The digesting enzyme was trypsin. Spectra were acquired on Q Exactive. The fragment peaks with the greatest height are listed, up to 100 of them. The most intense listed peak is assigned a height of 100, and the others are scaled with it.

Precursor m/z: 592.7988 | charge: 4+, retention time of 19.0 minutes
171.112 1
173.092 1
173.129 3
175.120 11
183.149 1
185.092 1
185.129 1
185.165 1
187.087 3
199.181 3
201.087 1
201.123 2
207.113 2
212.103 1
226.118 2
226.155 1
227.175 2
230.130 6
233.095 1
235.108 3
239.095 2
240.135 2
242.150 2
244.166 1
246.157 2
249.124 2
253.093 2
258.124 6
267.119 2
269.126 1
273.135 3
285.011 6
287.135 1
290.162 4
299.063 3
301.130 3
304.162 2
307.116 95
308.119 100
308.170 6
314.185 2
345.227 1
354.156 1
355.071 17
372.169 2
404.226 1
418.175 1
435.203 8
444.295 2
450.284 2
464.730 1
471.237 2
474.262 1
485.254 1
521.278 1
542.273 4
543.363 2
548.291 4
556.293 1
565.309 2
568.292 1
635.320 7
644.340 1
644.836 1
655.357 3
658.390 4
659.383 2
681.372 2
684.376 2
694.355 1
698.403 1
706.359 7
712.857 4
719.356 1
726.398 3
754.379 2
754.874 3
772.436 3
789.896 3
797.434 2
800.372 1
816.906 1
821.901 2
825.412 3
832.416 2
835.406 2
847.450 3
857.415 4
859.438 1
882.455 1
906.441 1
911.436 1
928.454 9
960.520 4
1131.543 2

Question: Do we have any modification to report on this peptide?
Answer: Yes, it bears oxidation on M9.

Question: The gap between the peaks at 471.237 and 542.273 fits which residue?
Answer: The gap is 71.036, which matches alanine (A), residue mass 71.037.

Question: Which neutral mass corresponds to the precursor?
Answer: 2367.166 Da, i.e. (m/z − 1.00728) × 4.

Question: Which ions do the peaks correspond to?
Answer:
y1 175.120
y2 304.162
y3 435.203
y4 548.291
y5 635.320
y6 706.359
y7 835.406
y8 906.441
y10 1131.543
y11²⁺ 644.340
y12²⁺ 712.857
y14²⁺ 821.901
y15²⁺ 857.415
b2 171.112
b3 308.170
b4 471.237
b5 542.273
b6 655.357
b7 726.398
b8 797.434
y2-NH3 287.135
y3-NH3 418.175
y14-CH4SO²⁺ 789.896
y15-CH4SO²⁺ 825.412
b3-H2O 290.162
a7 698.403
y11²⁺ isotope 644.836

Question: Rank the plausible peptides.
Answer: GLHYALAAM[Oxidation]HRPQAEASLMER (very high)